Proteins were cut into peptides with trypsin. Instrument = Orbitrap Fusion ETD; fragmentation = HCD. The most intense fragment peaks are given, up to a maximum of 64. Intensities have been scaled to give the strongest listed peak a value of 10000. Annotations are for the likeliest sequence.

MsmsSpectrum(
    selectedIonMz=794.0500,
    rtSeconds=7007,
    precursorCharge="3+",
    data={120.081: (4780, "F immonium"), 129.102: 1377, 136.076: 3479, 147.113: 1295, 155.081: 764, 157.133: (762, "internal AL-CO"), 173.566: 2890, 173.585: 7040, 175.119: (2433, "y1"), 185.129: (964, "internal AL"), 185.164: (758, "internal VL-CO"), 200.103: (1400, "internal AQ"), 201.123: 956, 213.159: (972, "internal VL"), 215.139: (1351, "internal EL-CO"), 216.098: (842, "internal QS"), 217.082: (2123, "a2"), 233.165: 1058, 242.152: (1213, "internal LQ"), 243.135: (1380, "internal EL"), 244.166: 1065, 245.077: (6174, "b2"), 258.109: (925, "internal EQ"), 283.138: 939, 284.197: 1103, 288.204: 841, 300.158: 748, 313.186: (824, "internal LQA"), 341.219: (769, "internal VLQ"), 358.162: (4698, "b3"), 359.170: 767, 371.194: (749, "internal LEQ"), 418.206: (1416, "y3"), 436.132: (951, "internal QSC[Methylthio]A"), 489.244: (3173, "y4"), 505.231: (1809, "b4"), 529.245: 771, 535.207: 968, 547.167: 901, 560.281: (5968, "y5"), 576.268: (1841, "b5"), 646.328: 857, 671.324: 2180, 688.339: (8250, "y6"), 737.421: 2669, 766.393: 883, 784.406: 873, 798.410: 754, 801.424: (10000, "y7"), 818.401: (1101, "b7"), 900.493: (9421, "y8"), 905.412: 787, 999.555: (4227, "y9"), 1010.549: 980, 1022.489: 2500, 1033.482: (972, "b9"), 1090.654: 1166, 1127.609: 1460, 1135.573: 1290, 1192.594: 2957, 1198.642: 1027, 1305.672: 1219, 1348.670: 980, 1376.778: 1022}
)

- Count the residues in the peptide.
  21 amino acid residues.

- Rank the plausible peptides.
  {"DELFALEQSC[Methylthio]AQVVLQAANER": "99%"}

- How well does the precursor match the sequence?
  The theoretical m/z is 794.0472, which gives an error of +3.5 ppm.

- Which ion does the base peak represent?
  At m/z 801.424 the ion is y7, which denotes the last 7 residues (LQAANER), charge 1+.

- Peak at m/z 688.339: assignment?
  Ion: y6. m/z: 688.339. Corresponds to the last 6 residues (QAANER), charge 1+.

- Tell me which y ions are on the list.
  y1, y3, y4, y5, y6, y7, y8 and y9.